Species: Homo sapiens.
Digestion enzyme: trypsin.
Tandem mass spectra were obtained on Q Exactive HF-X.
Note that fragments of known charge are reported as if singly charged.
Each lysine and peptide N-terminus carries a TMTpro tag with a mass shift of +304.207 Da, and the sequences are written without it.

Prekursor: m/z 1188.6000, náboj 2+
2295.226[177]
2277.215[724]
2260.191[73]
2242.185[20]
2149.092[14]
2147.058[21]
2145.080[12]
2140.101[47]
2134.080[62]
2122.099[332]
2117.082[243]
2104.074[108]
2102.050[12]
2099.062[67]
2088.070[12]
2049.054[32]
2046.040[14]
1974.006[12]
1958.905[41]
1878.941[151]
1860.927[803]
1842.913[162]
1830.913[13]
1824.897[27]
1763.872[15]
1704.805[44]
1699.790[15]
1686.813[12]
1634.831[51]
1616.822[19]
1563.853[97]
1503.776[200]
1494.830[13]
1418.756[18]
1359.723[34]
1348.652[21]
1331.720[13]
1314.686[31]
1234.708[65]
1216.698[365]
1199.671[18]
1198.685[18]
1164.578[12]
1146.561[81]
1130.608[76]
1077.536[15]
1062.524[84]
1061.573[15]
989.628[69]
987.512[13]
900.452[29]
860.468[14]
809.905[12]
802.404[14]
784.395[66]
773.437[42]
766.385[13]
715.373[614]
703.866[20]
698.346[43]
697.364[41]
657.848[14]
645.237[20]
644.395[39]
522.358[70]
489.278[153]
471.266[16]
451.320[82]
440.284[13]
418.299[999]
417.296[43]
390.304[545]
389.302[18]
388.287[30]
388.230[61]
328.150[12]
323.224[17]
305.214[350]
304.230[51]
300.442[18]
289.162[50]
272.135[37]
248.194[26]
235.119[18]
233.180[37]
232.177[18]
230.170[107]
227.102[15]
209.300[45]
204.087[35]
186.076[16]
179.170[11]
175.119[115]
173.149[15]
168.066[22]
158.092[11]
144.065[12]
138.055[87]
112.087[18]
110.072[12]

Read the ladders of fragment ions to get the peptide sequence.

Converting the precursor at m/z 1188.6000 (2+) to neutral mass gives 2375.185 Da.

The y-ion series, read from the C-terminus, with a start of 19.018 (water plus a proton):
y1 175.119: +156.101 = R
y2 289.162: +114.043 = N
y3 388.230: +99.068 = V
y4 489.278: +101.048 = T
y6 715.373: +226.095 = possibly E + P
y ion 1314.686: +599.313 = residues left unassigned
y ion 1958.905: +644.219 = residues left unassigned
MH+ exceeds the last y ion by 417.29, corresponding to L/I with the terminal +304.21

b series (read from the N-terminus; start 1.007, a proton):
b1 418.299: +417.292 = L/I with the terminal +304.21
b3 644.395: +226.096 = possibly E + P
b4 773.437: +129.042 = E
b5 860.468: +87.031 = S
b7 1062.524: +202.056 = possibly D + S
b8 1494.830: +432.306 = K(+304.21)

From b 1494.830, y 715.373 and the neutral mass: 167.00 = S(+79.97)

Partial sequence: L<gap 226.096>ES<gap 202.056>KS[Phospho]<gap 226.095>TVNR. Any L could be I.

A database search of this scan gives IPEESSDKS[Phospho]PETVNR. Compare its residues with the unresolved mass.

Gap 226.096 -> PE (226.095)
Gap 202.056 -> SD (202.059)
Gap 226.095 -> PE (226.095)
Calculated mass 2375.187 Da; observed 2375.185 Da.

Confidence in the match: secure, 99%
Identified fragments: imm R-NH3 112.087, y1-NH3 158.092, y1 175.119, PE internal 227.102, y2-NH3 272.135, y2 289.162, intact tag 305.214, PET internal 328.150, y3 388.230, a1 390.304, b1 418.299, y4-H2O 471.266, y4 489.278, b3 644.395, PEESSD internal 645.237, y6-H2O 697.364, y6-NH3 698.346, y6 715.373, b4 773.437, y7-H3PO4 784.395, b5 860.468, b7 1062.524, y8-H3PO4 1216.698, y8 1314.686, y9-H3PO4 1331.720, y10-H3PO4 1418.756, b8 1494.830, b9-H3PO4 1563.853, y12-H3PO4 1634.831, y13-H3PO4 1763.872, y14-H3PO4 1860.927, y14 1958.905